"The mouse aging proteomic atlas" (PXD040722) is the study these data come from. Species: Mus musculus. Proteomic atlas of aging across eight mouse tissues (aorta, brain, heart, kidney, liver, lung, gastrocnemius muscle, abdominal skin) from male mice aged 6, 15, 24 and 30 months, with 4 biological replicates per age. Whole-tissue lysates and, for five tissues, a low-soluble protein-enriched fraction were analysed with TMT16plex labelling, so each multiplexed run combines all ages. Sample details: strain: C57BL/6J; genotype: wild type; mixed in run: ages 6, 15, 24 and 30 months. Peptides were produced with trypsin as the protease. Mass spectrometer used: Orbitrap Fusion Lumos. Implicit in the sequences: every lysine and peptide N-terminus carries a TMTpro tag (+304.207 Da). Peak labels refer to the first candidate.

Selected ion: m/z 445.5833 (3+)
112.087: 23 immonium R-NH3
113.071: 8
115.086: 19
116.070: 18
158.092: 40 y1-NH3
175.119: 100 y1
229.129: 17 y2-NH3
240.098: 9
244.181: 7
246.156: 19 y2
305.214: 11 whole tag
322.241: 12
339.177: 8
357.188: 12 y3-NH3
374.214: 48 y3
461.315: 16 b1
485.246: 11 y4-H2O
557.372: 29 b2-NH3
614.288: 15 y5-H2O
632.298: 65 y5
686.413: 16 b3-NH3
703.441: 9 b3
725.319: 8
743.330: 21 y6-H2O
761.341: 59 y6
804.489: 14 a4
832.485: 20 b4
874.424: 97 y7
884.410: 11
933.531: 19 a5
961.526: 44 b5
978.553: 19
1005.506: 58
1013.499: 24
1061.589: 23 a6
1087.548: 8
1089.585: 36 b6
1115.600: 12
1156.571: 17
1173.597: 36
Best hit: RLEEEQAR [99%]
Modified residues: only the fixed ones
Elemental formula: C49[13C]7H96N16[15N]2O19
Error: +0.5 ppm
Intensity explained: 74%
Cleavages seen: 7 of 7
Precursor neutral mass: 1333.728 Da
Order not fixed by the main ion series: none